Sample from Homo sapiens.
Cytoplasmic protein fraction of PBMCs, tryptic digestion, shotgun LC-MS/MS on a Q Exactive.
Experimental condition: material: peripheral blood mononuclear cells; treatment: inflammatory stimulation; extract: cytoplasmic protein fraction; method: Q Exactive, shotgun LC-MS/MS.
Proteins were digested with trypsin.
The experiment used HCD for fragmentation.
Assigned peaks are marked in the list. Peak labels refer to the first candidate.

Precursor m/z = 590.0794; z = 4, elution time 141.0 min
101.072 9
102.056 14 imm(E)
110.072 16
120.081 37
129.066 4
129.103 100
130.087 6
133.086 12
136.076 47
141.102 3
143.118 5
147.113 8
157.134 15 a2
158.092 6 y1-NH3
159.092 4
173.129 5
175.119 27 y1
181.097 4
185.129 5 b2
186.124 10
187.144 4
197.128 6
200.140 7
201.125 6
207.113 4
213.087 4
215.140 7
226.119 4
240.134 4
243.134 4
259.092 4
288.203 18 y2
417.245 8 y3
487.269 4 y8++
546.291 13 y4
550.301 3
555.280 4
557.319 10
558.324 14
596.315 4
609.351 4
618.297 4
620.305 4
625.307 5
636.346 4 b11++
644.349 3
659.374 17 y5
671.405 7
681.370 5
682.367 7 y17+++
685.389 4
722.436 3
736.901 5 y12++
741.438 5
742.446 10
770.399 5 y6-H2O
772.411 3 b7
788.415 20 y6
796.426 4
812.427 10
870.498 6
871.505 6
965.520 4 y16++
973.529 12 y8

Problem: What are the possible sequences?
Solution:
1. LAKDSEKLKEEIGKELEELR | 0.99

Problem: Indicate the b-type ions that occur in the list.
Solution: b2, b7 and b11.